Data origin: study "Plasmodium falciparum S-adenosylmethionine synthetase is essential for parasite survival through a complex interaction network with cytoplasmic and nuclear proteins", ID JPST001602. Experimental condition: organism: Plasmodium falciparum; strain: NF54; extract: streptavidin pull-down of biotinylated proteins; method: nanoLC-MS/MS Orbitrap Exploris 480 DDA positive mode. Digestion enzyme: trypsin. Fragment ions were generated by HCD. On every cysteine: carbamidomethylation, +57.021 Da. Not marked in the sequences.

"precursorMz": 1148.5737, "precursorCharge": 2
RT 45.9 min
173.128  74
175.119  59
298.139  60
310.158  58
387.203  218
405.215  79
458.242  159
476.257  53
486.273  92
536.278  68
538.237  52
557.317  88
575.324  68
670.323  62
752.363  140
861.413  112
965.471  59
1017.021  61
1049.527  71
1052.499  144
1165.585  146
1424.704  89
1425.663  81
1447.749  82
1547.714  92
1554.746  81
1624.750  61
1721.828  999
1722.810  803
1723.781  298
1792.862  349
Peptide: FGVTVAPAECVLSNVSEVFDR
Estimated probability: 0.99
Theoretical neutral mass: 2295.1205 Da
Mass error: +5.4 ppm
Explained intensity: 60%
Bonds covered: 11 of 20
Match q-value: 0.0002
Neutral mass: 2295.133 Da
Residues the ladder does not order: F1-T4, A8-E9, C10-V11, N14-V15, S16-E17, V18-D20
Interpreted peaks:
173.128  74 ?
175.119  59 y1
298.139  60 internal PAE
310.158  58 ?
387.203  218 b4-H2O
405.215  79 b4
458.242  159 ?
476.257  53 ?
486.273  92 b5-H2O
536.278  68 y4
538.237  52 ?
557.317  88 b6-H2O
575.324  68 b6
670.323  62 internal PAECVL
752.363  140 y6
861.413  112 y15^2
965.471  59 y8
1017.021  61 ?
1049.527  71 ?
1052.499  144 y9
1165.585  146 y10
1424.704  89 y12
1425.663  81 ?
1447.749  82 ?
1547.714  92 ?
1554.746  81 ?
1624.750  61 y14
1721.828  999 y15
1722.810  803 ?
1723.781  298 ?
1792.862  349 y16